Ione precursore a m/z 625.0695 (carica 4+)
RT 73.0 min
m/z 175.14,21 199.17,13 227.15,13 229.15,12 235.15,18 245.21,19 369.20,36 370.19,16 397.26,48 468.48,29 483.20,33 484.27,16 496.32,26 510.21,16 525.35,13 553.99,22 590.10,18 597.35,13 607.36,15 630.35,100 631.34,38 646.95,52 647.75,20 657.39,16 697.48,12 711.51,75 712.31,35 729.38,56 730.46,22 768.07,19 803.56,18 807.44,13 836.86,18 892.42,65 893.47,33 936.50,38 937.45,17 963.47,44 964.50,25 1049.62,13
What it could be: {"PELRPDVELGADELAYVFNGHR": "99%"}
Modifications: none | Molecular formula: C111H169N31O35 | Calculated monoisotopic mass: 2496.2397 Da | Precursor error: +3.7 ppm | Matched intensity: 73% | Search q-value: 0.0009 | Precursor neutral mass: 2496.249 Da | Residues whose order the peaks leave open: P1-E2, L3-R4, P5-D6, A11-D12, G20-H21
Peak labels: y1 = 175.14, a2 = 199.17, b2 = 227.15, y3 = 369.20, y4 = 483.20, b4 = 496.32, b9²⁺ = 525.35, b10²⁺ = 553.99, y16³⁺ = 597.35, y5 = 630.35, y5 iso1 = 631.34, b12²⁺ = 646.95, b13²⁺ = 711.51, y6 = 729.38, y6 iso1 = 730.46, b14²⁺ = 768.07, b15²⁺ = 803.56, b7 = 807.44, y7 = 892.42, y7 iso1 = 893.47, b8 = 936.50, b8 iso1 = 937.45, y8 = 963.47, y8 iso1 = 964.50, b9 = 1049.62

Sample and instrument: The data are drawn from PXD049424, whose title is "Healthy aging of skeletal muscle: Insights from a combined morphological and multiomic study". organism=Homo sapiens. The sample: material: skeletal muscle biopsy; clinical group: healthy (no neuromuscular disorder); extract: whole tissue protein lysate, tryptic digest. Protease used: trypsin. Instrument and fragmentation method: Orbitrap Fusion Lumos, HCD. Fragment masses are of low resolution, good to about 0.5 m/z.